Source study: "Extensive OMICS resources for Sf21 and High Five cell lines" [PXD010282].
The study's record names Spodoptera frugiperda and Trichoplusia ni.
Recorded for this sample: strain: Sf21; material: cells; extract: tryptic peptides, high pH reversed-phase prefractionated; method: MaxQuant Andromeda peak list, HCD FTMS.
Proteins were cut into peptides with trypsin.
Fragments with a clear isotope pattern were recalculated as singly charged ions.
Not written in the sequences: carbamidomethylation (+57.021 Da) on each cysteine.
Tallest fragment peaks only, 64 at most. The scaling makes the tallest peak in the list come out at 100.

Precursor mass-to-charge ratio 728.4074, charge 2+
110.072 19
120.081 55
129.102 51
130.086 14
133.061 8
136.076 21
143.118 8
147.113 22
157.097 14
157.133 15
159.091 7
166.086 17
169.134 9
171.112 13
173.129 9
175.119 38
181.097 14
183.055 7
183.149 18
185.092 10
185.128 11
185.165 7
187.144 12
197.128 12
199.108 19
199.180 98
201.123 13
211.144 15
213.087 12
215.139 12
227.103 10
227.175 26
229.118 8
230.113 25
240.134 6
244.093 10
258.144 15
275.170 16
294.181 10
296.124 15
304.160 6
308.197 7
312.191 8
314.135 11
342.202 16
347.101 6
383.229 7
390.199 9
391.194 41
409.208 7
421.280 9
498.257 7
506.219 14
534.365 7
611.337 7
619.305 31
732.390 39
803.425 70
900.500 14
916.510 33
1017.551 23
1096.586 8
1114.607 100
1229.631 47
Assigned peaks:
157.13  internal-LA-CO
171.11  internal-PT-CO
175.12  y1+
181.10  internal-PT-H2O
185.09  internal-DP-CO
185.13  internal-LA
187.14  internal-TL-CO
197.13  internal-TL-H2O
199.11  internal-PT
199.18  a2+
201.12  internal-ID-CO
213.09  internal-DP
215.14  internal-TL
227.18  b2+
229.12  internal-ID
294.18  internal-PTL-H2O
296.12  internal-DPT-H2O
304.16  y2+
312.19  internal-PTL
314.14  internal-DPT
342.20  b3+
383.23  internal-PTLA
391.19  y3+
506.22  y4+
619.31  y5+
732.39  y6+
803.43  y7+
916.51  y8+
1017.55  y9+
1114.61  y10+
1229.63  y11+
Interpretation: LIDPTLALLDSER (confident)
Calculated mass: 1454.7981 Da; Matched intensity: 63%; Backbone bonds with an ion: 11 of 12; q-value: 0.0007; Specificity: one end was not made by the enzyme; Order not fixed by the main ion series: none